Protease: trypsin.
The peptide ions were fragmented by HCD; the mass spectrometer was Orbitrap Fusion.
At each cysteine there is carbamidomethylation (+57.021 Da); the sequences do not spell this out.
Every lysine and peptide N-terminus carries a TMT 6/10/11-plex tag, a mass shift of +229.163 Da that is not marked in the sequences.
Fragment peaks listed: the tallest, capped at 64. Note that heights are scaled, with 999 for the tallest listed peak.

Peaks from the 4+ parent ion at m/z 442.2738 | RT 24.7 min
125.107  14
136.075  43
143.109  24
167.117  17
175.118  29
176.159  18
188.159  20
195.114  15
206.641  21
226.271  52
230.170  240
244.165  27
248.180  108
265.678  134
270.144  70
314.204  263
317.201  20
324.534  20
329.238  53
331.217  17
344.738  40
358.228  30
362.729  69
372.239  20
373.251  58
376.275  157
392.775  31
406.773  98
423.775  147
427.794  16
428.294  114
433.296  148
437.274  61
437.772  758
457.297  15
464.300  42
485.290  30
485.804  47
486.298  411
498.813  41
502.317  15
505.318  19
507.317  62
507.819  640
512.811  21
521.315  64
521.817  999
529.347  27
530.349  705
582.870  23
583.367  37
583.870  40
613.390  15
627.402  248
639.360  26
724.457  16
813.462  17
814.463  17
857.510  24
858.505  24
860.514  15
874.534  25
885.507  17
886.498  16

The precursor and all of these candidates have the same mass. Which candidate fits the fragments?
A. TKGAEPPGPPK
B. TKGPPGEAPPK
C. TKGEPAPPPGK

C: TKGEPAPPPGK. Matched b and y ions: 9 for A, 5 for B and 15 for C.

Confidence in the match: 0.99
Identified fragments: 521.817 is b6 2+, 437.772 is b4 2+, 530.349 is y3, 486.298 is b5 2+, 314.204 is y4 2+, 627.402 is y4, 230.170 is intact tag, 376.275 is y1, 433.296 is y2, 265.678 is y3 2+, 362.729 is y5 2+, 373.251 is b3 2+, 344.738 is b2 2+, 874.534 is b4, 857.510 is b4-NH3, 512.811 is b6-H2O 2+, 331.217 is b1, 167.117 is internal PP-CO, 724.457 is y5, 195.114 is internal PP